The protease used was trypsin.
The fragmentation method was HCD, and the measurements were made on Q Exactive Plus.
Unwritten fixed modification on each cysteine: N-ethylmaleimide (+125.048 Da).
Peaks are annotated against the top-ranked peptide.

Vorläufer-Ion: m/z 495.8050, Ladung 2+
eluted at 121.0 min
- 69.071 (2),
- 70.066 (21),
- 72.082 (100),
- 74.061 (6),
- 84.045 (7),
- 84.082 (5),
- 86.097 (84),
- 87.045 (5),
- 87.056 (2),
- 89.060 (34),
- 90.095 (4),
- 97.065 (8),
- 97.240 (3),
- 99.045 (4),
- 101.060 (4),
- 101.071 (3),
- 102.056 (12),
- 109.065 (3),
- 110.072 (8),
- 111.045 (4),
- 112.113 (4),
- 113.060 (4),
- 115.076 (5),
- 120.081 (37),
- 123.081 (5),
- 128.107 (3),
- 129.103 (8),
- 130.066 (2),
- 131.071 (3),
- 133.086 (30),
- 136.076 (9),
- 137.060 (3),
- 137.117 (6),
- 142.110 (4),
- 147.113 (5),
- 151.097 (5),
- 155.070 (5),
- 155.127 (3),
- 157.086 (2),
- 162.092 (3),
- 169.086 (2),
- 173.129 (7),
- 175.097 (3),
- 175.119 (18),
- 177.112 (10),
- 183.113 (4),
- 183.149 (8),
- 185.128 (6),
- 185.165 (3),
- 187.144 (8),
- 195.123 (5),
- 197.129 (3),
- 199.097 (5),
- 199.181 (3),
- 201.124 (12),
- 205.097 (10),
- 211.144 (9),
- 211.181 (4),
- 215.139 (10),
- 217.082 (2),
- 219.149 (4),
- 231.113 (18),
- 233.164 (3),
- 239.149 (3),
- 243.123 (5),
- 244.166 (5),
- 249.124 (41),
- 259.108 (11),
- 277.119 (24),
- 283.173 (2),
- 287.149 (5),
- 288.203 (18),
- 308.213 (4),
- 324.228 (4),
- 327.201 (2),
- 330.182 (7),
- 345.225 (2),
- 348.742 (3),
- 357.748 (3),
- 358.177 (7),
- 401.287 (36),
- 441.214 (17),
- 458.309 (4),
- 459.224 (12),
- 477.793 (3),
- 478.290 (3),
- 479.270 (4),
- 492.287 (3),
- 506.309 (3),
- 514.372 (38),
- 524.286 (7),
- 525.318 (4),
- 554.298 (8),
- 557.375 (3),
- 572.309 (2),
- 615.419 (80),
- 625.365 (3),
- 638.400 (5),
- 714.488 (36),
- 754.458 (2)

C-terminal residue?
Arginine (R).

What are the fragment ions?
175.119 y1 +R | 288.203 y2 +L | 401.287 y3 +L | 514.372 y4 +L | 615.419 y5 +T | 308.213 y5++ | 714.488 y6 +V | 357.748 y6++ | 277.119 b2 +EF | 348.742 y6-H2O++ | 259.108 b2-H2O | 358.177 b3-H2O | 459.224 b4-H2O | 572.309 b5-H2O | 102.056 a1 | 249.124 a2 | 173.129 internal VT-CO | 183.113 internal VT-H2O | 187.144 internal TL-CO | 197.129 internal TL-H2O | 201.124 internal VT | 215.139 internal TL | 72.082 immonium V | 74.061 immonium T | 84.045 immonium E-H2O | 86.097 immonium L/I | 120.081 immonium F

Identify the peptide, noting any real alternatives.
EFVTLLLR
Estimated confidence: confident

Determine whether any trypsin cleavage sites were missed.
It has none.

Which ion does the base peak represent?
Peak at m/z 72.082, assigned immonium V: the immonium ion of valine.